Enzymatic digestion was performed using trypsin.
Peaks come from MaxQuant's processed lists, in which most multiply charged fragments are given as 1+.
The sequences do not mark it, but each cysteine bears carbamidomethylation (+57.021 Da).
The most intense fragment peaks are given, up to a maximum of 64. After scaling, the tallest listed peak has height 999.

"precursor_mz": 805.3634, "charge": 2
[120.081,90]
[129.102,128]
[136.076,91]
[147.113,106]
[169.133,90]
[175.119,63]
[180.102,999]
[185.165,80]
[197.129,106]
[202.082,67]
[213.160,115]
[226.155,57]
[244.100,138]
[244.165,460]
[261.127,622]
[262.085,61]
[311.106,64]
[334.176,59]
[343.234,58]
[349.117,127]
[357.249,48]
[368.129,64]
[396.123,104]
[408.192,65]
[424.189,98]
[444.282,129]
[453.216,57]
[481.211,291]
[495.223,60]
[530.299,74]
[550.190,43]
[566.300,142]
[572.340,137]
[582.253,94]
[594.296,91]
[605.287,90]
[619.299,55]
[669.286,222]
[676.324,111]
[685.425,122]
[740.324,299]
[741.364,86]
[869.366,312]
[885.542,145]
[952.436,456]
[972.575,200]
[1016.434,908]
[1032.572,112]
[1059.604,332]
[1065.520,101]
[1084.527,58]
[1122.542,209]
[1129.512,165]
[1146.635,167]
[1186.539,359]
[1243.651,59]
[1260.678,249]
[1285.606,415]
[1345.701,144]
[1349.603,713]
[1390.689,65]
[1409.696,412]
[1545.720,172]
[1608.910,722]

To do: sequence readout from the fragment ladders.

Precursor m/z 805.3634, charge 2+, neutral mass 1608.712 Da.

Starting from water plus a proton (19.018), the y series reads from the C-terminus:
y1 147.113: +128.095 = K
y? 408.192: +261.079 = a gap (could be C(+57.02) + T, or M(+15.99) + N, in either order)
y? 495.223: +87.031 = S
y? 582.253: +87.030 = S
y? 669.286: +87.033 = S
y? 740.324: +71.038 = A
y? 869.366: +129.042 = E
y? 1016.434: +147.068 = F
y? 1129.512: +113.078 = L/I
y? 1186.539: +57.027 = G
y? 1349.603: +163.064 = Y
Last y ion to whole peptide (MH+): 260.12 = a gap (could be L/I + M(+15.99), or P + Y, in either order)

Start at 1.007 (a proton) and follow the b series from the N-terminus:
b2 261.127: +260.120 = a gap (could be L/I + M(+15.99), or P + Y, in either order)
b3 424.189: +163.062 = Y
b4 481.211: +57.022 = G
b5 594.296: +113.085 = L/I
b6 741.364: +147.068 = F

These steps get as far as [260.120 Da]YGLFEASSS[261.079 Da]K, leaving the gaps open. L is written for L/I.

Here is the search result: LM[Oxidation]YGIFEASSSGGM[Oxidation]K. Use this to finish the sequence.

Gap 260.120 -> LM[Oxidation] (260.119)
Gap 261.079 -> GGM[Oxidation] (261.078)
Calculated mass 1608.716 Da; observed 1608.712 Da.

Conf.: high, 99%
Fragment matches:
120.081  F immonium
129.102  y1-H2O
136.076  Y immonium
147.113  y1
197.129  b2-CH4SO
202.082  SGG internal
261.127  b2
262.085  GGM[Oxidation] internal
334.176  YGI internal
349.117  SGGM[Oxidation] internal
368.129  M[Oxidation]YG internal
408.192  y4
424.189  b3
453.216  a4
481.211  b4
495.223  y5
530.299  b5-CH4SO
566.300  a5
582.253  y6
594.296  b5
605.287  y7-CH4SO
669.286  y7
676.324  y8-CH4SO
740.324  y8
741.364  b6
869.366  y9
952.436  y10-CH4SO
1016.434  y10
1065.520  y11-CH4SO
1122.542  y12-CH4SO
1129.512  y11
1186.539  y12
1285.606  y13-CH4SO
1349.603  y13